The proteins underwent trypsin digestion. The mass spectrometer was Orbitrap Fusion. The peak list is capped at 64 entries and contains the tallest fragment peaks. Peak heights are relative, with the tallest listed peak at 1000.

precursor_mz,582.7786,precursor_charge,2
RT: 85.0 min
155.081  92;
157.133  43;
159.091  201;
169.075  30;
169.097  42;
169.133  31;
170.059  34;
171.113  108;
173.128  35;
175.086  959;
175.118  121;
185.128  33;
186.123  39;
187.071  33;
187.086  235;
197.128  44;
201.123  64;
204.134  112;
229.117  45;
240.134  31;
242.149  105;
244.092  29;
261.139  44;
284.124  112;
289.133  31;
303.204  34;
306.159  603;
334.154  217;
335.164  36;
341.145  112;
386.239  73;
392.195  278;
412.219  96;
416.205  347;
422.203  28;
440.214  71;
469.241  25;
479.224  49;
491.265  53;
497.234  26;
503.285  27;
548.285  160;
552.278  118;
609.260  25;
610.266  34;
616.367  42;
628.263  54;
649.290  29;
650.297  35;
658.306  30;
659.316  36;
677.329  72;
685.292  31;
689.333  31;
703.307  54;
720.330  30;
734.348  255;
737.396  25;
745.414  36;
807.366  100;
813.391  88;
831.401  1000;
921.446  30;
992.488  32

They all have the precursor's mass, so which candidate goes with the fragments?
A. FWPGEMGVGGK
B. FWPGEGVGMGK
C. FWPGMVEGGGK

(B)
Ion matches (b and y): 7 for A, 9 for B and 6 for C.

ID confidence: 99%
Peak identities: 155.08 is internal PG, 159.09 is imm W, 186.12 is y2-H2O, 187.07 is internal GE, 204.13 is y2, 244.09 is internal GEG, 284.12 is internal PGE, 306.16 is a2, 334.15 is b2, 341.15 is internal PGEG, 392.20 is y4, 416.21 is y9++, 440.21 is internal PGEGV, 491.27 is y5, 497.23 is internal PGEGVG, 548.29 is y6, 659.32 is y7-H2O, 677.33 is y7, 734.35 is y8, 813.39 is y9-H2O, 831.40 is y9